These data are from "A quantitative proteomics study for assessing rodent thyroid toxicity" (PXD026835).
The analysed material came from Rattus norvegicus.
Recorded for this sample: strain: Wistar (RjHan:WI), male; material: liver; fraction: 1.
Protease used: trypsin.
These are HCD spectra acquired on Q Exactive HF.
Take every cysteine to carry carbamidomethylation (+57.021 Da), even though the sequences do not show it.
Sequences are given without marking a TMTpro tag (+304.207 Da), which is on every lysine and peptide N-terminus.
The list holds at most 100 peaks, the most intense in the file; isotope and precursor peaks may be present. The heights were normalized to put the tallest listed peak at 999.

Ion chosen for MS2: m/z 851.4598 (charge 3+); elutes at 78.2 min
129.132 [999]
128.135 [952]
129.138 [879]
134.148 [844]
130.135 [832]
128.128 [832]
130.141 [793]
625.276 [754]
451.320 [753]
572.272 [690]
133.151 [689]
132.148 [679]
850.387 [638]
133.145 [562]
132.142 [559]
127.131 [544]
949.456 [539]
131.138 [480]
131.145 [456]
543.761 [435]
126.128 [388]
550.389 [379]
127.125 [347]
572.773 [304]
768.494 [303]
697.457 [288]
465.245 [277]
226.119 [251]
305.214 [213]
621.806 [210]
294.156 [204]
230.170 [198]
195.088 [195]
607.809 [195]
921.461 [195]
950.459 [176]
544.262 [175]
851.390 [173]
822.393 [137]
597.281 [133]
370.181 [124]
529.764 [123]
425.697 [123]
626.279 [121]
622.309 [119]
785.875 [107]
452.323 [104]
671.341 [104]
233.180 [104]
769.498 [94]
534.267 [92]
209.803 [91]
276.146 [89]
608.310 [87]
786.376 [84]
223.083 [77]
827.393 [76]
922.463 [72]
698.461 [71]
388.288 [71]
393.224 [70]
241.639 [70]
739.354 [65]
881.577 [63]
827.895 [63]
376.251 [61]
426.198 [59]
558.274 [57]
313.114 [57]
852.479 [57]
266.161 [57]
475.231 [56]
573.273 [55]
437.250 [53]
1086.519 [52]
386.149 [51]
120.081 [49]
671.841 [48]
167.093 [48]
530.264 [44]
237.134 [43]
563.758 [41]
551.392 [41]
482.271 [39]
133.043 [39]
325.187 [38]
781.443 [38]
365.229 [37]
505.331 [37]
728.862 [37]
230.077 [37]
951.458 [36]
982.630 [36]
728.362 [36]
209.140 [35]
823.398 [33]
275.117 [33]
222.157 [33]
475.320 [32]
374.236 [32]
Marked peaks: y1 +K = 451.320, y2 +V = 550.389, y3 +F = 697.457, y4 +A = 768.494, y5 +I = 881.577, y6 +T = 982.630, b1 +C = 465.245, b2 +C = 625.276, b5 +PQV = 949.456, b6 +H = 1086.519, b6^2 = 543.761, b7^2 +G = 572.272, b8^2 +V = 621.806, b9^2 +V = 671.341, b10^2 +N = 728.362, b11^2 +D = 785.875, b7-NH3^2 = 563.758, b12-H2O^2 = 827.393, a1 = 437.250, a2 = 597.281, a5 = 921.461, HG-CO internal = 167.093, HG internal = 195.088, VH-CO internal = 209.140, PQ internal = 226.119, ND internal = 230.077, VH internal = 237.134, VHG internal = 294.156, PQV internal = 325.187, CPQ internal = 386.149, VHGV internal = 393.224, imm F = 120.081, imm C(cam) = 133.043, whole tag = 305.214, reporter ion = 126.128, reporter ion = 127.125, reporter ion = 127.131, reporter ion = 128.128, reporter ion = 128.135, reporter ion = 129.132, reporter ion = 129.138, reporter ion = 130.135, reporter ion = 130.141, reporter ion = 131.138, reporter ion = 131.145, reporter ion = 132.142, reporter ion = 132.148, reporter ion = 133.145, reporter ion = 133.151, reporter ion = 134.148, y1 13C = 452.323, b6^2 13C = 544.262, y2 13C = 551.392, b7^2 13C = 572.773, b7^2 13C2 = 573.273, b8^2 13C = 622.309, b2 13C = 626.279, b9^2 13C = 671.841, y3 13C = 698.461, b10^2 13C = 728.862, y4 13C = 769.498, b11^2 13C = 786.376, b12-H2O^2 13C = 827.895, a5 13C = 922.463, b5 13C = 950.459, b5 13C2 = 951.458
Proposed peptide: CCPQVHGVVNDTIAFVK
How sure: 99%
Modified residues: only the fixed ones; Chemical formula: C100[13C]14H184N26[15N]4O31S2; Monoisotopic mass: 2551.3536 Da; Mass error: +1.5 ppm; Matched intensity: 86%; Cleavages seen: 14 of 16; Source protein: Histidine ammonia-lyase (Hal, P21213); Protein positions: 399-415; Measured neutral mass: 2551.358 Da; Order not fixed by the main ion series: P3-V5